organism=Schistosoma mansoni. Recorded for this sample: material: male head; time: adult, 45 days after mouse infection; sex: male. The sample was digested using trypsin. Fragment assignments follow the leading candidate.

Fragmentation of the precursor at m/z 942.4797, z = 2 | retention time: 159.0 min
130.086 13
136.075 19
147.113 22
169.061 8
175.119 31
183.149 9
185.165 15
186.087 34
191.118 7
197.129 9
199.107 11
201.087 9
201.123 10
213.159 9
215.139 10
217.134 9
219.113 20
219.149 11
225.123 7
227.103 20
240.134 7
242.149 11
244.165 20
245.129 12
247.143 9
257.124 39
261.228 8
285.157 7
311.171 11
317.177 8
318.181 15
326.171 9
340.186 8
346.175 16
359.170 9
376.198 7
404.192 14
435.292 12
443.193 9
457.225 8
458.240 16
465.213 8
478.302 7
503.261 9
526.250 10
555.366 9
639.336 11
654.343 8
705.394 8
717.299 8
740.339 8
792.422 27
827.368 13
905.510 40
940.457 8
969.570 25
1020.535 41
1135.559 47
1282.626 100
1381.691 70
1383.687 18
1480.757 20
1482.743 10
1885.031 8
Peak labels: 175.12 [y1 +R] | 705.39 [y7] | 792.42 [y8 +S] | 905.51 [y9 +I] | 1020.54 [y10 +D] | 1135.56 [y11 +D] | 1282.63 [y12 +F] | 1381.69 [y13 +V] | 1480.76 [y14 +V] | 186.09 [b2 +GQ] | 257.12 [b3 +A] | 404.19 [b4 +F] | 503.26 [b5 +V] | 169.06 [b2-NH3] | 376.20 [a4] | 191.12 [internal AF-CO] | 201.12 [internal IS] | 219.11 [internal AF] | 219.15 [internal FV-CO] | 247.14 [internal FV] | 318.18 [internal AFV]
ID: GQAFVVFDDISSASTALR (very strong, 99%)
Molecular formula: C83H130N22O28
Precursor mass error: +1.2 ppm
Explained intensity: 54%
Organism: Schistosoma mansoni
Precursor neutral mass: 1882.945 Da
Order not fixed by the main ion series: G1-Q2, S12-L17